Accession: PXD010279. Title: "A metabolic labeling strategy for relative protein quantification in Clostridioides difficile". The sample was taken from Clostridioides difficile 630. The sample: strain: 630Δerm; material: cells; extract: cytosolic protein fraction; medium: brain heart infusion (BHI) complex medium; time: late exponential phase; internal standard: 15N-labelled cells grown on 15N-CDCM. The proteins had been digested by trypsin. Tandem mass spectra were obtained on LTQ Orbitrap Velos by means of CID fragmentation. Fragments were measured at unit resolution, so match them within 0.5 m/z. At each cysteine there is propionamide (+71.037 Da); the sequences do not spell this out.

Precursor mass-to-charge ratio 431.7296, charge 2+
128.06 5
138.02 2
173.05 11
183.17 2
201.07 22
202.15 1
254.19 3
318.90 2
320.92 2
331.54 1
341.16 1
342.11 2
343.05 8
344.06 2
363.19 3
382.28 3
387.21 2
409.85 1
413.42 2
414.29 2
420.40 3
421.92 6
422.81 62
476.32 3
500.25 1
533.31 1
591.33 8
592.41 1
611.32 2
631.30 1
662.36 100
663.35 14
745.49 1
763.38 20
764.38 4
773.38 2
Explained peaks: 363.19 = y3 | 476.32 = y4 | 591.33 = y5 | 662.36 = y6 | 763.38 = y7 | 382.28 = y7^2 | 201.07 = b2 | 387.21 = b4 | 500.25 = b5 | 254.19 = b3-H2O | 173.05 = a2 | 422.81 = p-H2O^2 | 592.41 = y5 M+1 | 663.35 = y6 M+1 | 764.38 = y7 M+1
Peptide call: VTADLSEK - 0.99
Modified residues: none | Formula: C36H63N9O15 | Theoretical neutral mass: 861.4444 Da | Share of listed intensity explained: 84% | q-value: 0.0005 | Protein match: Leucine--tRNA ligase (leuS, Q182K8) | Organism: Clostridioides difficile | Measured neutral mass: 861.445 Da | Order taken from the database: S6-K8